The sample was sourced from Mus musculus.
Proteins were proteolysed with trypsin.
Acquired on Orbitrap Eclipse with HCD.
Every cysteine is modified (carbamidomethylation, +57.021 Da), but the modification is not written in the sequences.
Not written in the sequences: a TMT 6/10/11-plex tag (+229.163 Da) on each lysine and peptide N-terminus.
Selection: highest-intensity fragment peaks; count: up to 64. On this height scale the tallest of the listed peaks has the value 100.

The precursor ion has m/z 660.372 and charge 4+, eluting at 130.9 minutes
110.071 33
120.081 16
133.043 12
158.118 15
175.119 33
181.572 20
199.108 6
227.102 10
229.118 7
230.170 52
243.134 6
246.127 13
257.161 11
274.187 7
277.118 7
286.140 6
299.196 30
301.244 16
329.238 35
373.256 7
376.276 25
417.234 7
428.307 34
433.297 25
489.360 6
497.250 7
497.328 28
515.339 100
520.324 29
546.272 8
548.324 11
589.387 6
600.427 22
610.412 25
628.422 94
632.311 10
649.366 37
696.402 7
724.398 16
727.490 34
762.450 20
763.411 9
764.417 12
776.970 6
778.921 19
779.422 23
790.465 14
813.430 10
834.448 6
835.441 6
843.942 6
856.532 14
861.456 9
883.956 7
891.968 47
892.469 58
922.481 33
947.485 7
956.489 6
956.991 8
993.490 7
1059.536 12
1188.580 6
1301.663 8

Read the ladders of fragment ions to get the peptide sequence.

Charge 4+ and m/z 660.372 put the neutral mass of the precursor at 2637.459 Da.

From a start of water plus a proton (19.018), the y ions read from the C-terminal end:
y1 175.119: +156.101 = R
y2 274.187: +99.068 = V
y3 373.256: +99.069 = V
y4 520.324: +147.068 = F
y5 649.366: +129.042 = E
y6 762.450: +113.084 = L/I
y7 922.481: +160.031 = C(+57.02)
y8 1059.536: +137.055 = H
y9 1188.580: +129.044 = E
y10 1301.663: +113.083 = L/I
Remaining mass between the last y ion and MH+: 1336.80 = an unassigned stretch

The b series is read from the N-terminus and starts from a proton (1.007):
b1 329.238: +328.231 = V with the terminal +229.16
b2 428.307: +99.069 = V
b3 515.339: +87.032 = S
b4 628.422: +113.083 = L/I
b5 727.490: +99.068 = V
b6 856.532: +129.042 = E

From b 856.532, y 1301.663 and the neutral mass: 481.28 = an unassigned stretch

Result: VVSLVE[gap 481.28]LEHCLEFVVR, incomplete where a mass is shown. Each L may be isoleucine.

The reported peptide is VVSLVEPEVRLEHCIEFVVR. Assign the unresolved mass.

PEVR weighs 481.265, for the gap of 481.28.
Calculated mass 2637.452 Da; observed 2637.459 Da.

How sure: confident, 99%
Fragment matches: 110.071 immonium H, 120.081 immonium F, 133.043 immonium C(cam), 175.119 y1, 199.108 EP-CO internal, 227.102 EP internal, 229.118 VE internal, 230.170 intact tag, 243.134 LE internal, 257.161 y2-NH3, 274.187 y2, 277.118 EF internal, 301.244 a1, 329.238 b1, 373.256 y3, 428.307 b2, 497.328 b3-H2O, 515.339 b3, 520.324 y4, 600.427 a4, 610.412 b4-H2O, 628.422 b4, 649.366 y5, 724.398 PEVRLE internal, 727.490 b5, 762.450 y6, 778.921 y12++, 779.422 y12++ isotope, 790.465 b12++, 856.532 b6, 891.968 y14++, 892.469 y14++ isotope, 922.481 y7, 947.485 y15-H2O++, 956.489 y15++, 956.991 y15++ isotope, 1059.536 y8, 1188.580 y9, 1301.663 y10